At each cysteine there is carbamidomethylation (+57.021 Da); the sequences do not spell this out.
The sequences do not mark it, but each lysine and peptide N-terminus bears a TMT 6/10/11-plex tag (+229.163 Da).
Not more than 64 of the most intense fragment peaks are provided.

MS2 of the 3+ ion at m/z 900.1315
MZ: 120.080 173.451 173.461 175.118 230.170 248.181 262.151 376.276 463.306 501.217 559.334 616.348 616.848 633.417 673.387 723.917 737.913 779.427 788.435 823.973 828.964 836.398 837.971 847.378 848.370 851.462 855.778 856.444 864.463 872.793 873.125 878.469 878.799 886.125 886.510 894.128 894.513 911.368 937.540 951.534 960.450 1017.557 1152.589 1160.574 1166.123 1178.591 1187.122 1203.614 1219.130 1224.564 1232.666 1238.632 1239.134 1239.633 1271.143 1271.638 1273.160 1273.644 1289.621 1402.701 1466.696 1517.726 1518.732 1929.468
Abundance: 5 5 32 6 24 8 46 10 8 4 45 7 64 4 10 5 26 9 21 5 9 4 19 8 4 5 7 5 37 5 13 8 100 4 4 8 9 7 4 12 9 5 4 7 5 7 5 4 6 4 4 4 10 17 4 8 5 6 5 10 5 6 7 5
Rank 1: TSNKIDDIETVINM[Oxidation]LCN[Deamidated]SR [high]
Calculated monoisotopic mass: 2697.3719 Da
Precursor mass error: +0.3 ppm
From protein: Sperm equatorial segment protein 1 (SPESP1, Q6UW49)
Taxon: Homo sapiens
Neutral mass: 2697.373 Da
Peak annotations: 175.118: y(1), 230.170: intact tag, 262.151: y(2), 559.334: b(6)^2, 616.848: b(7)^2, 673.387: b(8)^2, 737.913: b(9)^2, 779.427: b(10)-H2O^2, 788.435: b(10)^2, 828.964: b(11)-H2O^2, 837.971: b(11)^2, 847.378: y(7)-CH4SO, 878.799: parent-CH4SO^3, 894.128: parent-H2O^3, 894.513: b(12)^2, 911.368: y(7), 951.534: b(13)^2, 960.450: y(8)-CH4SO, 1152.589: b(16)-H2O^2, 1160.574: y(10)-CH4SO, 1219.130: b(17)^2, 1224.564: y(10), 1289.621: y(11)-CH4SO, 1402.701: y(12)-CH4SO, 1466.696: y(12), 1517.726: y(13)-CH4SO, 1518.732: y(13)-CH4SO isotope

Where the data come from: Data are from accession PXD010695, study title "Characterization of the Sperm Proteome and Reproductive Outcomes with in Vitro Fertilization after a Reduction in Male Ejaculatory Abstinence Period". Material from Homo sapiens was analysed. Conditions of this sample: material: sperm from semen; clinical group: normal. Proteolysis was carried out with trypsin. Instrument and fragmentation method: Orbitrap Fusion, HCD.